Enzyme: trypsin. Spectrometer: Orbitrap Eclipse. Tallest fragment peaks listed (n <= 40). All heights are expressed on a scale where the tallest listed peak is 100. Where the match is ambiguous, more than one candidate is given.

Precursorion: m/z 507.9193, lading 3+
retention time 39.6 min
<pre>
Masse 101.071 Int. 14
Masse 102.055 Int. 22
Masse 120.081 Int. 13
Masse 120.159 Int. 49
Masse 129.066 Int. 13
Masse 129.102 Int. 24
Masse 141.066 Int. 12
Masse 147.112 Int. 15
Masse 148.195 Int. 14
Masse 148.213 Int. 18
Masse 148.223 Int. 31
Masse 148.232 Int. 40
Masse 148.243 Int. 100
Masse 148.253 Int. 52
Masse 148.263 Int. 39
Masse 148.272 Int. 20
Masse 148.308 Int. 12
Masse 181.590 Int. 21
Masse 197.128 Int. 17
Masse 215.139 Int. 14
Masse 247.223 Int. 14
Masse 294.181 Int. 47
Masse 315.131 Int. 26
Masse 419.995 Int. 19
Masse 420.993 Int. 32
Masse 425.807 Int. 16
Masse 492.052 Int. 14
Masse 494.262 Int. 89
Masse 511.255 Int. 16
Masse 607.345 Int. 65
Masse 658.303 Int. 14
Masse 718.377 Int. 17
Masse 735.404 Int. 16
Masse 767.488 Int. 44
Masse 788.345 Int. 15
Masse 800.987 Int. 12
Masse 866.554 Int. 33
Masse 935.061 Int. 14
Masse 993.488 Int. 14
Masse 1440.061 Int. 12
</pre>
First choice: ADQLTEEQIAEFK - secure
PTMs: none; Bonds covered: 8 of 12
Interpreted peaks: y1 = 147.112, y2 = 294.181, y4 = 494.262, y5 = 607.345, y6 = 735.404, y8 = 993.488, b3 = 315.131, b6 = 658.303, y1-H2O = 129.102, y6-NH3 = 718.377, b5-H2O = 511.255, imm Q = 101.071, imm E = 102.055, imm F = 120.081